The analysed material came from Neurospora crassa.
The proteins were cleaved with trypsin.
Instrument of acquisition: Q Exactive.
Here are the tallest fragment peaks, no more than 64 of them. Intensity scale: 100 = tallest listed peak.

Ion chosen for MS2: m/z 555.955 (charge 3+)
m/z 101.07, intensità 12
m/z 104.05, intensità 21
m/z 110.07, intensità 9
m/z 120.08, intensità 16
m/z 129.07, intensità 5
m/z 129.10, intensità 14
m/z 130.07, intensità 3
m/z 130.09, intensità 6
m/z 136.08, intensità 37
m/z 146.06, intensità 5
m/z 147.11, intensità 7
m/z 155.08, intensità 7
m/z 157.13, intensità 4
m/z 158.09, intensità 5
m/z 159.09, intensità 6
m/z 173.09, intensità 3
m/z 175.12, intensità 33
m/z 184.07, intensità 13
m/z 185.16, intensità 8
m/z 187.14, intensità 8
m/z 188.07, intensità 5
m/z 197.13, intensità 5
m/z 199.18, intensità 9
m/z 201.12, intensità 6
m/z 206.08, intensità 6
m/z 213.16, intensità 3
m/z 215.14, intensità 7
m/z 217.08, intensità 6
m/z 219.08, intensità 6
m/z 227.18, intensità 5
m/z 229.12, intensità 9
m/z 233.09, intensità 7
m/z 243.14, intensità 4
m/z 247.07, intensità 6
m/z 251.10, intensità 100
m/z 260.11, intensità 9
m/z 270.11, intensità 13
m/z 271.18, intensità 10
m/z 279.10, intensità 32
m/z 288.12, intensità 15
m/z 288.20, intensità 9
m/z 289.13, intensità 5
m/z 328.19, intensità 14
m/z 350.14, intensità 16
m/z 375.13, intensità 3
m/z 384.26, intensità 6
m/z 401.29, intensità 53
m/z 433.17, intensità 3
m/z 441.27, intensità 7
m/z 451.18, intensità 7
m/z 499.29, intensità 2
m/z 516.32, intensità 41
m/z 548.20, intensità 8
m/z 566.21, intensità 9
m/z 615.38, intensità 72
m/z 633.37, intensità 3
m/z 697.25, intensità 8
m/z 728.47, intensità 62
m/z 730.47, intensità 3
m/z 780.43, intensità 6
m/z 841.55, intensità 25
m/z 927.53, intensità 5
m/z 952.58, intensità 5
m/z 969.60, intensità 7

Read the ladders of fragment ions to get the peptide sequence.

Precursor m/z = 555.955, charge = 3+, neutral mass = 1664.843 Da.

y ladder from the C-terminus, baseline water + proton = 19.018:
y1 175.12: +156.10 = R
y2 288.20: +113.08 = L/I
y3 401.29: +113.09 = L/I
y4 516.32: +115.03 = D
y5 615.38: +99.06 = V
y6 728.47: +113.09 = L/I
y7 841.55: +113.08 = L/I
y8 969.60: +128.05 = Q
From the end of the y ladder to the whole peptide (MH+): 696.25 = a gap (residues unknown)

b series read N-terminus first; origin at a proton (1.007):
b2 279.10: +278.09 = possibly D + Y, or F + M, or M + M(+15.99) (order not shown)
b3 350.14: +71.04 = A
b4 451.18: +101.04 = T
b5 566.21: +115.03 = D
b6 697.25: +131.04 = M

Result: [278.09]ATDMQLLVDLLR, incomplete where a mass is shown. Any L could be I.

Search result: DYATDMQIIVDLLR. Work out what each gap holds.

278.09 = DY (calculated 278.090)
The peptide's calculated mass is 1664.844 Da.

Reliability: firm
Assignments: 175.12 = y1+; 288.20 = y2+; 401.29 = y3+; 516.32 = y4+; 615.38 = y5+; 728.47 = y6+; 841.55 = y7+; 969.60 = y8+; 279.10 = b2+; 350.14 = b3+; 451.18 = b4+; 566.21 = b5+; 697.25 = b6+; 158.09 = y1-NH3+; 271.18 = y2-NH3+; 384.26 = y3-NH3+; 499.29 = y4-NH3+; 952.58 = y8-NH3+; 433.17 = b4-H2O+; 548.20 = b5-H2O+; 251.10 = a2+; 155.08 = internal AT-H2O; 173.09 = internal AT; 185.16 = internal IV-CO; 199.18 = internal II-CO; 201.12 = internal DL-CO; 213.16 = internal IV; 217.08 = internal TD; 219.08 = internal DM-CO; 227.18 = internal II; 229.12 = internal DL; 247.07 = internal DM; 260.11 = internal MQ; 270.11 = internal ATD-H2O; 288.12 = internal ATD; 328.19 = internal IVD; 375.13 = internal DMQ; 441.27 = internal IIVD; 101.07 = immonium Q; 104.05 = immonium M; 136.08 = immonium Y